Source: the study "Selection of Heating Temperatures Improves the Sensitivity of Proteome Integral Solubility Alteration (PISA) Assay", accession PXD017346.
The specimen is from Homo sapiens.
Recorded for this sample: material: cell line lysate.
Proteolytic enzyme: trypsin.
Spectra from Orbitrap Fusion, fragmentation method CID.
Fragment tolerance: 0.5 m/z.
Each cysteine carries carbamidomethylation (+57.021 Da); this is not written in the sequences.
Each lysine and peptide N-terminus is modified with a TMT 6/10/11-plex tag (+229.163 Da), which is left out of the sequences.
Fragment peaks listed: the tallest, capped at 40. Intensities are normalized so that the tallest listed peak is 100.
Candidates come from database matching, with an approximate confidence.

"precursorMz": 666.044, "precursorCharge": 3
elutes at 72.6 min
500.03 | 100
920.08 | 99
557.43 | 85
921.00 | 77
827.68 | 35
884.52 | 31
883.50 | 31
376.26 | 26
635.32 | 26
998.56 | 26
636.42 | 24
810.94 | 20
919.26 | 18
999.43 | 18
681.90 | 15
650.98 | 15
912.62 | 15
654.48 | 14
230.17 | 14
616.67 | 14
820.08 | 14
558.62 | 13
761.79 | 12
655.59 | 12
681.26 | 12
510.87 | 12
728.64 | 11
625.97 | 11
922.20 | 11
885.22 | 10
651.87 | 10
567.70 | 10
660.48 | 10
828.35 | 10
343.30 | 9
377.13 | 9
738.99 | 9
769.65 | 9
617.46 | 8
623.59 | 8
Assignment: LVNIVDDLVECVK plus a sodium ion in place of a proton (+21.982 Da), site not determined (very likely, 90%)
Precursor neutral mass: 1995.110 Da
Matched peaks: y1 = 376.26 | y3 = 635.32 | y7++ = 557.43 | y12++ = 827.68 | b1 = 343.30 | b6 = 883.50 | b10++ = 681.26 | b12++ = 810.94 | y6++ or b7++ = 500.03 | y6 or b7 = 998.56 | y1 iso1 = 377.13